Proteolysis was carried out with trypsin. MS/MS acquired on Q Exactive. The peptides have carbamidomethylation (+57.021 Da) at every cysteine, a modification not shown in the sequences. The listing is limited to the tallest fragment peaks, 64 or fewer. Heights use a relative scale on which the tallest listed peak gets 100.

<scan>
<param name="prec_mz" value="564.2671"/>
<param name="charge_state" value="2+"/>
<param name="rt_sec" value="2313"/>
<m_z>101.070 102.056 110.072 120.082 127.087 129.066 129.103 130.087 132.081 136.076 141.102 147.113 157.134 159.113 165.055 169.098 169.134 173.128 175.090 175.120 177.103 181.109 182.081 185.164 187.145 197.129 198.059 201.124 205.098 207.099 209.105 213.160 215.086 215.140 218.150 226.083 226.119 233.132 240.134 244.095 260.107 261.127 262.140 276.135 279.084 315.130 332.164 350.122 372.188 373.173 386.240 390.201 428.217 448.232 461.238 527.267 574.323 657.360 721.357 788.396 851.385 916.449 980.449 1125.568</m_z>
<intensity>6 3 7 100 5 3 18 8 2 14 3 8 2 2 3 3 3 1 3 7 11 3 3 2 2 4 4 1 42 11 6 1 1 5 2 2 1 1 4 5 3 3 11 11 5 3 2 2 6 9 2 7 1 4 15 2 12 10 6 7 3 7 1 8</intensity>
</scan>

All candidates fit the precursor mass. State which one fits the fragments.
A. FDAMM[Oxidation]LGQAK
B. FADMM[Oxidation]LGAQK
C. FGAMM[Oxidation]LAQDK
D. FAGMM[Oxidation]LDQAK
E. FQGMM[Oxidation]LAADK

C, namely FGAMM[Oxidation]LAQDK. Matching the b and y ions to the spectrum gives 3 for A, 2 for B, 9 for C, 7 for D and 4 for E.

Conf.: confident, 98%
Fragment ions:
120.082,imm F
205.098,b2
129.103,y1-H2O
461.238,y4
574.323,y5
262.140,y2
177.103,a2
276.135,b3
657.360,y6-CH4SO
373.173,y3-NH3
147.113,y1
130.087,y1-NH3
788.396,y7-CH4SO
390.201,y3
101.070,imm Q
372.188,y3-H2O
721.357,y6
279.084,MM[Oxidation] internal
244.095,QD internal
129.066,GA internal
260.107,GAM internal
261.127,M[Oxidation]L internal
315.130,AQD internal
332.164,M[Oxidation]LA internal
350.122,AMM[Oxidation] internal
428.217,LAQD internal
980.449,y9
233.132,M[Oxidation]L-CO internal